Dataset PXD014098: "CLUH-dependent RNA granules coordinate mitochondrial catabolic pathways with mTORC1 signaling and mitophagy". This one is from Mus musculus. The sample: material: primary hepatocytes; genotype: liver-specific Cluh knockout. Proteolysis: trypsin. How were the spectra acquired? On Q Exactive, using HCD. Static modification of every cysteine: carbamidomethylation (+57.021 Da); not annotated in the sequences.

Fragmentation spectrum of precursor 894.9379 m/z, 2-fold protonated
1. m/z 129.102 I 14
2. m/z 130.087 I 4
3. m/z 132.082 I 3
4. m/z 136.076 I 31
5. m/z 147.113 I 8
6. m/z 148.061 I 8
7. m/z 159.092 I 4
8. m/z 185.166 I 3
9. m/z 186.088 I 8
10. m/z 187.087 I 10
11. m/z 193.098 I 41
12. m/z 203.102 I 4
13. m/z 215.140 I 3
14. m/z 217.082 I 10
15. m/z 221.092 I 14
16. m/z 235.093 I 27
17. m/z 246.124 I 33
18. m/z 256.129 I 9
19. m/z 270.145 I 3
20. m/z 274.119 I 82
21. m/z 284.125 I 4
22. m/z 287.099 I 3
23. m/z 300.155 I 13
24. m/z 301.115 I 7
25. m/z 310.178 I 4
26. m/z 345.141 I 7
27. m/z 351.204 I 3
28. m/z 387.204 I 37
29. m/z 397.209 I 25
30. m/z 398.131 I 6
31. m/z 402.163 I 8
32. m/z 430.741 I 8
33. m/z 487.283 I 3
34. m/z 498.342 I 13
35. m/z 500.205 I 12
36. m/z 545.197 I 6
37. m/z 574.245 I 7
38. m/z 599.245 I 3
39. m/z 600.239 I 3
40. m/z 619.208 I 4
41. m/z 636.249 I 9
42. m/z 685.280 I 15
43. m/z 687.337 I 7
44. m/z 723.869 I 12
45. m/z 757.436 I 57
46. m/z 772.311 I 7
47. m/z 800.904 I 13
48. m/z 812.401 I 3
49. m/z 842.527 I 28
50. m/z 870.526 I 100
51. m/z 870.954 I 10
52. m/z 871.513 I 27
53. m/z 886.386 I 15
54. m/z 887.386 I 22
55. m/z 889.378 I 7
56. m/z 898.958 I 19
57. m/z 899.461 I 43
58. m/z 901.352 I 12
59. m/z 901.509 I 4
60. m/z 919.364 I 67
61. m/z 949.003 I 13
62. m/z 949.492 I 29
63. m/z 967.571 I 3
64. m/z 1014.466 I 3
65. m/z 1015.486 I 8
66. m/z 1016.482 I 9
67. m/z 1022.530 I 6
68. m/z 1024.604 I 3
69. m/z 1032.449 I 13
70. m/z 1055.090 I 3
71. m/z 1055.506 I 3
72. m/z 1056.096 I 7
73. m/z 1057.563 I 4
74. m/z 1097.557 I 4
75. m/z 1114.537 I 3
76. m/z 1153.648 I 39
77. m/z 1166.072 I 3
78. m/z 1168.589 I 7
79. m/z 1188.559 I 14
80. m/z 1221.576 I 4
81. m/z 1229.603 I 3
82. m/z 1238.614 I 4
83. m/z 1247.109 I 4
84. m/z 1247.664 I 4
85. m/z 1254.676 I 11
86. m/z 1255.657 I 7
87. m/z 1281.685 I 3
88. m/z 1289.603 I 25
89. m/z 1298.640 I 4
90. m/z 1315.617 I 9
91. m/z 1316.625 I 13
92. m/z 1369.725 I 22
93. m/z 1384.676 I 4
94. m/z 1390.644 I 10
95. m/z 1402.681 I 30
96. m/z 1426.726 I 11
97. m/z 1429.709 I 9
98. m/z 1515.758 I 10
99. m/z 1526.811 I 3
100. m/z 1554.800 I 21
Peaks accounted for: b7 870.526, b2 274.119, y9 919.364, b6 757.436, b10 1153.648, b3 387.204, a2 246.124, y13 1402.681, a7 842.527, y2 235.093, y12 1289.603, internal LPGE 397.209, b12 1369.725, b14 1554.800, y11 1188.559, y10 1032.449, y9-H2O 901.352, b13 1426.726, b11 1254.676, y2-H2O 217.082, y14 1515.758, y6 636.249, y4-H2O 402.163, y1 148.061, internal GQ 186.088, y3-H2O 345.141, internal DGQ 301.115, y13-H2O 1384.676, immonium W 159.092, internal PGE 284.125, b8 967.571, b15-H2O(2+) 812.401, internal LT 215.140, b9 1024.604
Rank 1: SWILTRLPGETDGQSE
Probability: 90%
Formula: C77H121N21O28; Mass error: -4.3 ppm; Source protein: Lysophospholipase-like protein 1 (Lyplal1, Q3UFF7); Species: Mus musculus; Precursor neutral mass: 1787.861 Da; Order taken from the database: S1-W2